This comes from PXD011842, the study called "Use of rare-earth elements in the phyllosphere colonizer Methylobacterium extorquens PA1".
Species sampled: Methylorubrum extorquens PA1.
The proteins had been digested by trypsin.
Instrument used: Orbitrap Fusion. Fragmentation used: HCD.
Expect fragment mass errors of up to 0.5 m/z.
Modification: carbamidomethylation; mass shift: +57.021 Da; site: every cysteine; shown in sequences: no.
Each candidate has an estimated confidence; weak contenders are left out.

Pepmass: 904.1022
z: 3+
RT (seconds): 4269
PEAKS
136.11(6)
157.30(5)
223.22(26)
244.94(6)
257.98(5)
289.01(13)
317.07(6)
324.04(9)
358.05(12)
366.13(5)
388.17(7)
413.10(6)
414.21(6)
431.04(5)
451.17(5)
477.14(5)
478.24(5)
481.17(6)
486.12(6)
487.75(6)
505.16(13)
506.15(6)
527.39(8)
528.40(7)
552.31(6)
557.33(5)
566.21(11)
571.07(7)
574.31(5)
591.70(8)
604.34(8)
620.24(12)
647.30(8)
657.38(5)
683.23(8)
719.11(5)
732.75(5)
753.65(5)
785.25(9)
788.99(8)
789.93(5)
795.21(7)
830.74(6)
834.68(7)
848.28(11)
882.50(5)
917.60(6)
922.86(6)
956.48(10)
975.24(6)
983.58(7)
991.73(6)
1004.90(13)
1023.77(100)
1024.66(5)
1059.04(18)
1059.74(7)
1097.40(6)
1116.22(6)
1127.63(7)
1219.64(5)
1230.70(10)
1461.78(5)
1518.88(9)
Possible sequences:
1. SYDDLAPCDLVIEAATEDEATKRK [firm]
PTMs: only the fixed ones | Monoisotopic mass: 2709.2803 Da | Share of listed intensity explained: 36% | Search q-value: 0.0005
Annotation: immonium Y (136.11) | a(2) (223.22) | b(3) (366.13) | b(4) (481.17) | a(5) (566.21) | b(6)-H2O (647.30) | y(17)++ (975.24) | y(18)++ (1023.77) | y(19)++ (1059.04) | y(11) (1219.64) | y(22)++ (1230.70) | y(13) (1461.78)